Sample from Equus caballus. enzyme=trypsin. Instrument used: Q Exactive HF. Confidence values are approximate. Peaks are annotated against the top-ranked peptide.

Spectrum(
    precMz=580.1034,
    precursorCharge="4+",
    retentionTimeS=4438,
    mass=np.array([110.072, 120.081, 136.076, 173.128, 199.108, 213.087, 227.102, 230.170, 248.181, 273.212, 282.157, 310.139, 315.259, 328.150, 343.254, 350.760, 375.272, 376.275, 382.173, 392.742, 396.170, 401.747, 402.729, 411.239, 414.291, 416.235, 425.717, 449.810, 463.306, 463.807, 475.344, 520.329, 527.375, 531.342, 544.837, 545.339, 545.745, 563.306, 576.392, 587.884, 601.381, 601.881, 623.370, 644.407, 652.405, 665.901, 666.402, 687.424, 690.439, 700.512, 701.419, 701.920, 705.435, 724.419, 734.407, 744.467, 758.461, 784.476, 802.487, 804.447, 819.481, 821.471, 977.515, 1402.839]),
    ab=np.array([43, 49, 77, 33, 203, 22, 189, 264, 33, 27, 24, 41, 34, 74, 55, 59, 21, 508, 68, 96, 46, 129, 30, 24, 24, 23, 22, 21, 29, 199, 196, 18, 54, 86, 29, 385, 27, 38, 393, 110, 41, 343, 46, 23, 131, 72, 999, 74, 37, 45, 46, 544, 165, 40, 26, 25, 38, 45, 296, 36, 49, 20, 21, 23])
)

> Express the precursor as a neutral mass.
2316.384 Da, i.e. (m/z − 1.00728) × 4.

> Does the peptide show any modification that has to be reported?
Yes, this peptide carries a TMT 6/10/11-plex tag on the N-terminus, a TMT 6/10/11-plex tag on K2 and a TMT 6/10/11-plex tag on K14.

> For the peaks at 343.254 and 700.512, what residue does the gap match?
The spacing comes out at 357.258. That corresponds to lysine (K) with a TMT 6/10/11-plex tag, residue mass 357.258.

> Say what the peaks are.
y1 +K[+229.1629] at 376.275; y2 +V at 475.344; y3 +T at 576.392; y4 +E at 705.435; y5 +P at 802.487; y5++ at 401.747; b1 +[+229.1629]-L at 343.254; b2 +K[+229.1629] at 700.512; b2++ at 350.760; b4++ +PE at 463.807; b5++ +Y at 545.339; b6++ +L at 601.881; b7++ +E at 666.402; b8 +A at 1402.839; b8++ at 701.920; b9++ +L at 758.461; y4-H2O at 687.424; y5-H2O at 784.476; y5-H2O++ at 392.742; a1 at 315.259; int PE-CO at 199.108; int PE at 227.102; int PET-H2O at 310.139; int PET at 328.150; immonium Y at 136.076; whole tag at 230.170

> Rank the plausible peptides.
[+229.1629]-LK[+229.1629]PEYLEALPETVK[+229.1629] - 99%

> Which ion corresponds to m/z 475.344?
Ion: y2. m/z: 475.344. Corresponds to the last 2 residues (VK), charge 1+.